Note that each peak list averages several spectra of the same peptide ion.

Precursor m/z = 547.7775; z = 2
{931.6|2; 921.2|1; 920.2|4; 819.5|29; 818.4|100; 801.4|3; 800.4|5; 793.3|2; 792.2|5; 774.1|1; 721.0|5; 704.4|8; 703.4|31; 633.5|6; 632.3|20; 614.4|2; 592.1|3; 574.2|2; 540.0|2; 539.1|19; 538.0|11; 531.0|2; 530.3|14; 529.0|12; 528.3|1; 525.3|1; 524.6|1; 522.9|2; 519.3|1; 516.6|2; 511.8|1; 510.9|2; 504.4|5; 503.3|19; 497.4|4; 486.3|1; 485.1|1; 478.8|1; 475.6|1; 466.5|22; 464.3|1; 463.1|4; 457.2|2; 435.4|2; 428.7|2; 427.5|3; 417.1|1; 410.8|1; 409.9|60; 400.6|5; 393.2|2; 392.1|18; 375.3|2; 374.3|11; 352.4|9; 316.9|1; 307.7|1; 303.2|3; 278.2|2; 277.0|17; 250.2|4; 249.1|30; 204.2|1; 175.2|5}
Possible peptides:
  YLDAEEAKR | 99%
Calculated monoisotopic mass: 1093.5404 Da; Bonds covered: 8 of 8; From protein: Heat shock protein homolog pss1 (pss1, O59838); Taxon: Schizosaccharomyces pombe
Matched peaks: 175.2 (y1+), 249.1 (a2+), 277.0 (b2+), 303.2 (y2+), 352.4 (y6++), 374.3 (y3+), 375.3 (y3+ iso1), 392.1 (b3+), 393.2 (b3+ iso1), 409.9 (y7++), 463.1 (b4+), 464.3 (b4+ iso1), 466.5 (y8++), 503.3 (y4+), 504.4 (y4+ iso1), 539.1 (precursor-H2O++), 574.2 (b5-H2O+), 592.1 (b5+), 632.3 (y5+), 703.4 (y6+), 704.4 (y6+ iso1), 792.2 (b7+), 793.3 (b7+ iso1), 800.4 (y7-H2O+), 818.4 (y7+), 819.5 (y7+ iso1), 931.6 (y8+)

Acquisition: The biological source of the sample is Schizosaccharomyces pombe. The method of fragmentation was CID. Fragments were measured at unit resolution, so match them within 0.5 m/z.